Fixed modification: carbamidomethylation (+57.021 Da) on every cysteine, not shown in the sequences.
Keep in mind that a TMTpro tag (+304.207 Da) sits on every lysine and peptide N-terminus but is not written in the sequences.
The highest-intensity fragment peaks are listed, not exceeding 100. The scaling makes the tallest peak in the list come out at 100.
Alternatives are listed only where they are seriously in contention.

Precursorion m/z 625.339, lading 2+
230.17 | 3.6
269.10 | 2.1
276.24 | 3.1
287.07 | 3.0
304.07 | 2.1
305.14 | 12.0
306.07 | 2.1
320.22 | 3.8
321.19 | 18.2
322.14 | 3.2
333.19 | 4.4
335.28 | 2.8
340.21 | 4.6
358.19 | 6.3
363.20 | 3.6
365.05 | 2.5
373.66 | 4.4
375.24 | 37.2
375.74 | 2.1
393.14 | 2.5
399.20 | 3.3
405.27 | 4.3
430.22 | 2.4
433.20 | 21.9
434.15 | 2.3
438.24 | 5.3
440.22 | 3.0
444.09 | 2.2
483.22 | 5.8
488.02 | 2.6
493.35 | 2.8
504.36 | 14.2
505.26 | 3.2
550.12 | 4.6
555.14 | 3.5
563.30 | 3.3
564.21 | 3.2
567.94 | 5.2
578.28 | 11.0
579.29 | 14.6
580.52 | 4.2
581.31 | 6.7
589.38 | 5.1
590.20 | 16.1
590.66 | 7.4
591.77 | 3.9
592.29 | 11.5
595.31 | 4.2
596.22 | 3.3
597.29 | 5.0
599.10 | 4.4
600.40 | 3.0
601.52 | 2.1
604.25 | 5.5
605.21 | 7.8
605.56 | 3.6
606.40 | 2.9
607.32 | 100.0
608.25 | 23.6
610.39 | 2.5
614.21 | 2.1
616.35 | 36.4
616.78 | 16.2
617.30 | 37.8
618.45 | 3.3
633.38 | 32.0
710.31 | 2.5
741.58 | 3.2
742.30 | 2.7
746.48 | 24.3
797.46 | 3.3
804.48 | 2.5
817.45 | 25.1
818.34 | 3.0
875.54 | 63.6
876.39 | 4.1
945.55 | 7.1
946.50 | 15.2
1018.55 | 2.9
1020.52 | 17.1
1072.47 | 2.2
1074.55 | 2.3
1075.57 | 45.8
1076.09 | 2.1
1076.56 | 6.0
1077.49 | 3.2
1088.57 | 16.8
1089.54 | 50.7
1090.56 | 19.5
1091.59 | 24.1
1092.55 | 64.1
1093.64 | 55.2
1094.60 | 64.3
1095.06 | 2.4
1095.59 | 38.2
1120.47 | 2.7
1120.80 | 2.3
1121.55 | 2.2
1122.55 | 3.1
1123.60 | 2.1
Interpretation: QAELEAER, very high, 99%
Modifications: only the fixed ones | Formula: C46[13C]7H89N13[15N]2O19 | Calculated mass: 1248.6635 Da | Matched intensity: 32% | Bond coverage: 5 of 7 | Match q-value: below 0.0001 | Protein match: Phenylalanine--tRNA ligase alpha subunit (pheS, A0ABY3WU66) | Location: 92-99 | Observed mass: 1248.663 Da
Peaks accounted for: 875.54 b5; 1075.57 b7; 617.30 y5; 375.24 y3; 616.35 parent-H2O^2; 633.38 b3; 817.45 y7; 746.48 b4 or y6; 433.20 b1; 946.50 b6; 504.36 b2 or y4; 358.19 y3-NH3; 405.27 a1; 876.39 b5 M+1; 618.45 y5 M+1; 818.34 y7 M+1; 434.15 b1 M+1

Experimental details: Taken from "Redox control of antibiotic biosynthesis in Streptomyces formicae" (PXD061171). The sample originates from Streptomyces formicae. Sample details: material: whole-cell biomass; medium: SFM agar; time: 5 days growth. The digest was prepared with trypsin. MS2 spectra: CID, acquired on Orbitrap Eclipse. Expect fragment mass errors of up to 0.5 m/z.